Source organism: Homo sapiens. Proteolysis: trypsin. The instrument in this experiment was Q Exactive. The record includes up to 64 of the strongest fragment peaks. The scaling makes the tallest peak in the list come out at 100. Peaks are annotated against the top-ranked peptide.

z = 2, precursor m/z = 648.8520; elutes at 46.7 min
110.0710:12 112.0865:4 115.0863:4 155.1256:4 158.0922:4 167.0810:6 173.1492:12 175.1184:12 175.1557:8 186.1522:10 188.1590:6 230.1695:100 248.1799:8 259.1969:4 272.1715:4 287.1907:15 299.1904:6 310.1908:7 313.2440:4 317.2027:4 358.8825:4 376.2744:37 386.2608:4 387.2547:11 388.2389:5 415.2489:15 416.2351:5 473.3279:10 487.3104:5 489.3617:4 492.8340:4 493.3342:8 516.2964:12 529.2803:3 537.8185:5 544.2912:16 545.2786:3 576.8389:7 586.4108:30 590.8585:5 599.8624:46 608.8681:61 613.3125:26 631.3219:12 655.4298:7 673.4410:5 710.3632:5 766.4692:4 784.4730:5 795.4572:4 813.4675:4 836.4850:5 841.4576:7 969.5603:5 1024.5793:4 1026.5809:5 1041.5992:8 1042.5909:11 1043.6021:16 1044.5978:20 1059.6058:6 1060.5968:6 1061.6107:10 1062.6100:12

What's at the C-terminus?
Lysine (K)

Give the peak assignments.
230.17 cleaved tag, 259.20 a1, 287.19 b1, 376.27 y1, 387.25 a2, 415.25 b2, 489.36 y2, 516.30 a3, 544.29 b3, 586.41 y3, 599.86 p-H3PO4++, 613.31 b4-H3PO4, 655.43 y4-H3PO4, 710.36 b5-H3PO4, 784.47 y5-H3PO4

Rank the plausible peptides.
(+229.16)-GQES(+79.97)PLK(+229.16)
Confidence: 0.99

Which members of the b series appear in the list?
b1, b2 and b3.

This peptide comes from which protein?
Phosphatidylinositide phosphatase SAC2 (INPP5F, Q9Y2H2), residues 932 to 938.

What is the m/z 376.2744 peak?
That's y1 at m/z 376.2744, in other words the last residue (K), charge 1+.

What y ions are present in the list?
y1, y2 and y3.